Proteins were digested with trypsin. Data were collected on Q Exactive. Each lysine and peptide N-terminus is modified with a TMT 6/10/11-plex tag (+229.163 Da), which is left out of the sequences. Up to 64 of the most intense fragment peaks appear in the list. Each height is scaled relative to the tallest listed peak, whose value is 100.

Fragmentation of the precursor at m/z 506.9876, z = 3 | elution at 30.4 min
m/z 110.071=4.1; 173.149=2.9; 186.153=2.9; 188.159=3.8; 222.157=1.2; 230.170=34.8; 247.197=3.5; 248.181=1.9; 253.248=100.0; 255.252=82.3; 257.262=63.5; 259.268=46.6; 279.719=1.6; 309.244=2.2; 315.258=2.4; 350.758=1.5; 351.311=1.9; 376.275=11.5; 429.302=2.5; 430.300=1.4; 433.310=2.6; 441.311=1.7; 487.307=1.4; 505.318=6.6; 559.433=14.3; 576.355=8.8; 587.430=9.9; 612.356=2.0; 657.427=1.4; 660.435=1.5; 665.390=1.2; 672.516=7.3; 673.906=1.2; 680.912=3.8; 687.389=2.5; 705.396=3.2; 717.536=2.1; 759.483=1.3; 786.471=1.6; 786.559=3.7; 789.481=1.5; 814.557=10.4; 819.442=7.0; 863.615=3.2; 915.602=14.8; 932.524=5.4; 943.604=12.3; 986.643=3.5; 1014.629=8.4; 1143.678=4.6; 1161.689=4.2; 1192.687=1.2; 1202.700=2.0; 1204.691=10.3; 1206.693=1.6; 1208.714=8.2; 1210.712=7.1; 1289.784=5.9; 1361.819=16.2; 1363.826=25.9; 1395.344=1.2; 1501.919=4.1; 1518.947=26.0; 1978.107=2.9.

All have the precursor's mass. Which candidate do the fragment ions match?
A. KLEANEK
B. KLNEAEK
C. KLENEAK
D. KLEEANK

Option B: KLNEAEK. Number of matched b and y ions: 8 for A, 12 for B, 8 for C and 6 for D.

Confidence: 99%
Peak assignments: 230.170: intact tag, 350.758: b2++, 376.275: y1+, 487.307: y2-H2O+, 505.318: y2+, 559.433: a1+, 576.355: y3+, 587.430: b1+, 672.516: a2+, 687.389: y4-H2O+, 705.396: y4+, 786.559: a3+, 814.557: b3+, 819.442: y5+, 915.602: a4+, 932.524: y6+, 943.604: b4+, 986.643: a5+, 1014.629: b5+, 1143.678: b6+, 1518.947: precursor+